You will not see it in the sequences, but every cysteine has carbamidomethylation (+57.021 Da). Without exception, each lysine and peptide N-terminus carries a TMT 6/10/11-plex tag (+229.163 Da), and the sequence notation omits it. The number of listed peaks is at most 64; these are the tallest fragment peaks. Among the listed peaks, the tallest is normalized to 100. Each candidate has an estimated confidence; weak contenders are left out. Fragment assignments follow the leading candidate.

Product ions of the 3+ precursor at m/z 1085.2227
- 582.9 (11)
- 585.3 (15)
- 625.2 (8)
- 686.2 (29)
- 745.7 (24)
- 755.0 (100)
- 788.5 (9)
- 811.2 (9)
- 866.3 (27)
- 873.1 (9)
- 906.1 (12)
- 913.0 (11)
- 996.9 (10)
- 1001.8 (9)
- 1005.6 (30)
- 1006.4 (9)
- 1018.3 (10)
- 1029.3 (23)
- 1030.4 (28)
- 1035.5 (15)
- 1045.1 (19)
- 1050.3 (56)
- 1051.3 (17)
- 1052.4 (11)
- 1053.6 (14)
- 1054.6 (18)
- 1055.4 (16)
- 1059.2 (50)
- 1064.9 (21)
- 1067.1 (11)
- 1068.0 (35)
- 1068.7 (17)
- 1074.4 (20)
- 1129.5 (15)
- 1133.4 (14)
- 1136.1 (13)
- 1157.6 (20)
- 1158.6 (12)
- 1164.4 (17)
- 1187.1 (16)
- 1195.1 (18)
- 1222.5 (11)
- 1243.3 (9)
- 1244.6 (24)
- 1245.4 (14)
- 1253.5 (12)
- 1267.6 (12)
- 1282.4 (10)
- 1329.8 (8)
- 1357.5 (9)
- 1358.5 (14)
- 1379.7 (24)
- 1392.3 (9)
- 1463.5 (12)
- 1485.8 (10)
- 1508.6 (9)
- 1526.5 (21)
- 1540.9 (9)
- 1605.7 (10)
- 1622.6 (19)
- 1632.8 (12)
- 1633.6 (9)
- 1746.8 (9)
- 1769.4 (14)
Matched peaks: {"625.2": "y5", "866.3": "y7 +LQ", "1029.3": "y8 +Y", "1157.6": "y9 +Q", "1244.6": "y10 +S", "1357.5": "y11 +L", "1485.8": "y12 +Q", "1632.8": "y13 +F", "1001.8": "y16^2 +QEL", "1392.3": "y23^2", "1463.5": "y25^2 +AA", "585.3": "b4", "686.2": "b5 +T", "1164.4": "b9", "1508.6": "b12 +SQE", "755.0": "b12^2", "811.2": "b13^2 +L", "1005.6": "b16^2 +FQL", "1379.7": "b22^2 or b11", "1158.6": "y9 iso1", "1245.4": "y10 iso1", "1633.6": "y13 iso1"}
Best candidate: VAANTPSMYSQELFQLSQYLQEALHR (very high, 99%)
Precursor mass error: +0.7 ppm
Bonds covered: 15 of 25
Organism: Mus musculus
Order taken from the database: P6-Y9, Q11-E12, L20-Q21, E22-R26

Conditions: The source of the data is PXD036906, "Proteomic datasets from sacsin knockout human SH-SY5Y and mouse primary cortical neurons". The biological source of the sample is Mus musculus. Proteolysis was carried out with trypsin. Dissociation method: CID. Fragments were measured at unit resolution, so match them within 0.5 m/z.